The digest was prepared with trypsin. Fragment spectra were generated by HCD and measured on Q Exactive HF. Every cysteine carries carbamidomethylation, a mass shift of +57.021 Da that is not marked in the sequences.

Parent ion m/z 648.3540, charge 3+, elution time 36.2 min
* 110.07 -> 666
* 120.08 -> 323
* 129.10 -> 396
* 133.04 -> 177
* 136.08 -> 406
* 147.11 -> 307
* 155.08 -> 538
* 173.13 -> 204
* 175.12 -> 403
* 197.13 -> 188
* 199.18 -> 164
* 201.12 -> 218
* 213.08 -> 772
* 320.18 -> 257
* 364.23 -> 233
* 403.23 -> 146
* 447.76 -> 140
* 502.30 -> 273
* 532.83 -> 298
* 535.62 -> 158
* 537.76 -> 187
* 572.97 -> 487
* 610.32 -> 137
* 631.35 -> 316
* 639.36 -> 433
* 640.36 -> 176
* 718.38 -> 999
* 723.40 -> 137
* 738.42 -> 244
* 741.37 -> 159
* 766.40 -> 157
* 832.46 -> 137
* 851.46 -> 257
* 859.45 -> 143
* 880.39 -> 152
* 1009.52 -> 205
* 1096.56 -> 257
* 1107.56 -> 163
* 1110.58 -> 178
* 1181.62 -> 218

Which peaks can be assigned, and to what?
* 110.07 = H immonium
* 175.12 = y1
* 199.18 = a2
* 320.18 = y5²⁺
* 364.23 = b3
* 403.23 = y3
* 447.76 = y8²⁺
* 502.30 = y4
* 572.97 = y16³⁺
* 639.36 = y5
* 738.42 = y6
* 1009.52 = y9
* 1110.58 = y10
* 1181.62 = y11

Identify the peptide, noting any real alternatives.
IIHGNQVATN[+0.9840]GVVHVIDR [fairly high, 90%]